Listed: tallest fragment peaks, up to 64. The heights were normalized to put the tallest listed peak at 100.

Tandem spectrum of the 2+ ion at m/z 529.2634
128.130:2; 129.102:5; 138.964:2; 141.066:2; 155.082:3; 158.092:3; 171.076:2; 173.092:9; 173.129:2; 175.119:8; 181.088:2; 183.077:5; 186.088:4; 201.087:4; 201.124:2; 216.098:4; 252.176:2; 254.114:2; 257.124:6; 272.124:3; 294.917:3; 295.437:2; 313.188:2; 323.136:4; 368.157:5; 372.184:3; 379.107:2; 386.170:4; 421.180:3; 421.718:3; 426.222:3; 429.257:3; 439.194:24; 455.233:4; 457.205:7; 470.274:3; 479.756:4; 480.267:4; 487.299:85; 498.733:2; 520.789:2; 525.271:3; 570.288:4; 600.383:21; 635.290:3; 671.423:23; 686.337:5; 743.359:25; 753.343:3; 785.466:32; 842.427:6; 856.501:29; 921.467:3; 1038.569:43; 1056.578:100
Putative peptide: NTVGPYHNR
Probability: 90%
Formula: C45H68N16O14 | Calculated monoisotopic mass: 1056.5101 Da | Intensity explained: 11% | Backbone bonds with an ion: 5 of 8 | Protein: Transmembrane 9 superfamily member 3 (TM9SF3, Q9HD45) | Organism: Homo sapiens | Precursor neutral mass: 1056.512 Da | Residues whose order the peaks leave open: N1-T2, P5-Y6, H7-N8
Peaks accounted for:
128.130:2 "unknown"; 129.102:5 "unknown"; 138.964:2 "unknown"; 141.066:2 "unknown"; 155.082:3 "unknown"; 158.092:3 "y1-NH3"; 171.076:2 "unknown"; 173.092:9 "unknown"; 173.129:2 "unknown"; 175.119:8 "y1"; 181.088:2 "unknown"; 183.077:5 "unknown"; 186.088:4 "unknown"; 201.087:4 "unknown"; 201.124:2 "unknown"; 216.098:4 "b2"; 252.176:2 "unknown"; 254.114:2 "unknown"; 257.124:6 "unknown"; 272.124:3 "unknown"; 294.917:3 "unknown"; 295.437:2 "unknown"; 313.188:2 "unknown"; 323.136:4 "unknown"; 368.157:5 "unknown"; 372.184:3 "b4"; 379.107:2 "unknown"; 386.170:4 "unknown"; 421.180:3 "unknown"; 421.718:3 "y7²⁺"; 426.222:3 "y3"; 429.257:3 "unknown"; 439.194:24 "unknown"; 455.233:4 "unknown"; 457.205:7 "unknown"; 470.274:3 "unknown"; 479.756:4 "unknown"; 480.267:4 "unknown"; 487.299:85 "unknown"; 498.733:2 "unknown"; 520.789:2 "unknown"; 525.271:3 "unknown"; 570.288:4 "unknown"; 600.383:21 "unknown"; 635.290:3 "unknown"; 671.423:23 "unknown"; 686.337:5 "y5"; 743.359:25 "y6"; 753.343:3 "unknown"; 785.466:32 "unknown"; 842.427:6 "y7"; 856.501:29 "unknown"; 921.467:3 "unknown"; 1038.569:43 "unknown"; 1056.578:100 "unknown"

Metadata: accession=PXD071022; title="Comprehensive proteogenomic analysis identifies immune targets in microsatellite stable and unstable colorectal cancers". The specimen is from Homo sapiens. Sample details: material: primary tumor tissue (colon); clinical group: colorectal adenocarcinoma; extract: HLA class I peptides (W6/32 immunoprecipitation). No enzymatic digestion preceded the measurement of these peptides. The instrument used was Orbitrap Ascend.